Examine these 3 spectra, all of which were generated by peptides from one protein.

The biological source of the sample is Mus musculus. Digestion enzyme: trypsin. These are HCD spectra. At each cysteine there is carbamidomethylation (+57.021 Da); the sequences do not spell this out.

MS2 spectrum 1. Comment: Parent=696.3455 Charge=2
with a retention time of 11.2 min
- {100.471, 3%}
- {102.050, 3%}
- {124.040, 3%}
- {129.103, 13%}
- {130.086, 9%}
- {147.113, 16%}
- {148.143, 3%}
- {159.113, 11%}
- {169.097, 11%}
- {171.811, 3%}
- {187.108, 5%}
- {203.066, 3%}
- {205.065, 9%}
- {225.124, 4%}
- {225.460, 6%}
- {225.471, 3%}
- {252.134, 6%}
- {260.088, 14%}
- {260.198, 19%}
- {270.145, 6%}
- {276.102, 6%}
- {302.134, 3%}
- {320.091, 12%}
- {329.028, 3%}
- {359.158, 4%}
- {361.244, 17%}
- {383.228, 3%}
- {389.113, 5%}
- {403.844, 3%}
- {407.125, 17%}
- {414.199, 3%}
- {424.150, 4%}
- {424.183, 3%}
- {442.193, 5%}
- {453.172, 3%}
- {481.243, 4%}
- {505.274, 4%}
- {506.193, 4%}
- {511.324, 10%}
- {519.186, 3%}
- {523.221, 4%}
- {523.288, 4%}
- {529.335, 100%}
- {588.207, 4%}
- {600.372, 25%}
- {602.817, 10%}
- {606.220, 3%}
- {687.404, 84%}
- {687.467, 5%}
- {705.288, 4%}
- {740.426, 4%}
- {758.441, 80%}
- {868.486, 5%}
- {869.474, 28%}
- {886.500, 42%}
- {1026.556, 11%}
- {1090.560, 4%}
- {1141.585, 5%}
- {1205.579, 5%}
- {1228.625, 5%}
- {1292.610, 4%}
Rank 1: VSDGM[Oxidation]QASAPATLK, 99%
Fragment assignments: y1 at 147.113; y2 at 260.198; y3 at 361.244; y5 at 529.335; y6 at 600.372; y7 at 687.404; y8 at 758.441; y9 at 886.500; y11 at 1090.560; y12 at 1205.579; y13 at 1292.610; b2 at 187.108; b3 at 302.134; b4 at 359.158; b5 at 506.193; b7 at 705.288; y1-H2O at 129.103; y1-NH3 at 130.086; y5-H2O at 511.324; y8-H2O at 740.426; y9-H2O at 868.486; y9-NH3 at 869.474; y11-CH4SO at 1026.556; y12-CH4SO at 1141.585; y13-CH4SO at 1228.625; b2-H2O at 169.097; b5-CH4SO at 442.193; a2 at 159.113; int SD at 203.066; int GM[Oxidation] at 205.065; int PAT-H2O at 252.134; int SDG at 260.088; int PAT at 270.145; int M[Oxidation]Q at 276.102; int DGM[Oxidation] at 320.091; int PATL at 383.228; int SDGM[Oxidation] at 407.125

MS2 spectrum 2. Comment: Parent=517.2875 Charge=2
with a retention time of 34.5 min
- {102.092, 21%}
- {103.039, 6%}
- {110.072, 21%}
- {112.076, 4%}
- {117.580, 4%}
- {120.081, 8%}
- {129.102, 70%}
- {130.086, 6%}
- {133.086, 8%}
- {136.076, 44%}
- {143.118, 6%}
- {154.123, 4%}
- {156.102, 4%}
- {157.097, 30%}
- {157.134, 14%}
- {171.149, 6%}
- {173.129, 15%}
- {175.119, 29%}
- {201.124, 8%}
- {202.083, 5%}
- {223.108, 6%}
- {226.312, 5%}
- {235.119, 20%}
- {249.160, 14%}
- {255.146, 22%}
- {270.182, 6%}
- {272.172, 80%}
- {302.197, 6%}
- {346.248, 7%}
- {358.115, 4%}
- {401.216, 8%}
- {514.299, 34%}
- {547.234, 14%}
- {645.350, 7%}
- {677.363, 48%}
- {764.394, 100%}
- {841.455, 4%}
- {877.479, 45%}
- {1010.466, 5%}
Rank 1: GVLSYLEPR, 99%
Fragment assignments: y1 at 175.119; y2 at 272.172; y3 at 401.216; y4 at 514.299; y5 at 677.363; y6 at 764.394; y7 at 877.479; b2 at 157.097; b3 at 270.182; y2-NH3 at 255.146; b8-H2O at 841.455; a2 at 129.102; int LS-CO at 173.129; int LS at 201.124; imm(Y) at 136.076

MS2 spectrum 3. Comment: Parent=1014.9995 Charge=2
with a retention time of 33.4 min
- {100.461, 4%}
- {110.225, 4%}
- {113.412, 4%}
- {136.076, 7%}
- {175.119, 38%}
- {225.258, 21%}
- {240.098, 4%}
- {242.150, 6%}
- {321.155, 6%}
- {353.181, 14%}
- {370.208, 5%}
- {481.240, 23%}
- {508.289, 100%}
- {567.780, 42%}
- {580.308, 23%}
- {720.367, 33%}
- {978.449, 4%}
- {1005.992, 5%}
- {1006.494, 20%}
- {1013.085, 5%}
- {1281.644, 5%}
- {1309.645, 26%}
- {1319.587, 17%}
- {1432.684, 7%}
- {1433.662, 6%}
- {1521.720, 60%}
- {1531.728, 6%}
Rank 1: [Gln->pyro-Glu]-QQLQVISDREEPDVAYR, 99%
Fragment assignments: y1 at 175.119; y4 at 508.289; y6 at 720.367; y8 at 978.449; y9^2 at 567.780; b2 at 240.098; b3 at 353.181; b4 at 481.240; b5 at 580.308; b11 at 1309.645; b13 at 1521.720; y2-NH3 at 321.155; y11-NH3 at 1319.587; y13-NH3 at 1531.728; a11 at 1281.644; p-H2O^2 at 1005.992; p-NH3^2 at 1006.494; int QL at 242.150; int QLQ at 370.208; imm(Y) at 136.076

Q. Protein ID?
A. Chondroitin sulfate proteoglycan 4 (Cspg4, Q8VHY0).